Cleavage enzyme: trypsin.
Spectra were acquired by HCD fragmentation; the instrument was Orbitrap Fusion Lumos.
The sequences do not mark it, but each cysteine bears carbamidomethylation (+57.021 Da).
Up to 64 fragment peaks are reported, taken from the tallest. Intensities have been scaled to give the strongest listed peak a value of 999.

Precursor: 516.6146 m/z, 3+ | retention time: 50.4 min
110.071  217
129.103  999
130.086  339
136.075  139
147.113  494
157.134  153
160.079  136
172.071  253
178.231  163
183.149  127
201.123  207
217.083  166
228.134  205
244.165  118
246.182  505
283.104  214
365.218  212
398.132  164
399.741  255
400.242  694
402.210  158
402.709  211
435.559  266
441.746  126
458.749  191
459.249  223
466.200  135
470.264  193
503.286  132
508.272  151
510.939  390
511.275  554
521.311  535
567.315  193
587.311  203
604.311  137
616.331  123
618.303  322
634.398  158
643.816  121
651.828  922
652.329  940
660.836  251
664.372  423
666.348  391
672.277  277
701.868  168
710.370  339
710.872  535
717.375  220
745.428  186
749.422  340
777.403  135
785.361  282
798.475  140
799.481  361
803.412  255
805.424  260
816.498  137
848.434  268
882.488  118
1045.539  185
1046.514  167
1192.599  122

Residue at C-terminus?
Residue: lysine (K).

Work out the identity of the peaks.
imm(H): 110.071
y1-H2O: 129.103
y1-NH3: 130.086
imm(Y): 136.075
y1: 147.113
y2: 246.182
y6++: 402.210
b7++: 441.746
y7++: 458.749
y7++ M+1: 459.249
y4: 503.286
parent-NH3+++: 510.939
parent-NH3+++ M+1: 511.275
b9++: 587.311
b10++: 651.828
y10-NH3++: 652.329
y10++: 660.836
y5: 666.348
y11-NH3++: 701.868
y11++: 710.370
y11++ M+1: 710.872
b6: 745.428
y6: 803.412
b7: 882.488
b8: 1045.539
y9: 1192.599

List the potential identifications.
KVQFELHYQEVK 99%

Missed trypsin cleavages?
It contains 1, located after K1.

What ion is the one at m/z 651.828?
m/z 651.828 is labelled b10++, which refers to the first 10 residues (KVQFELHYQE), charge 2+.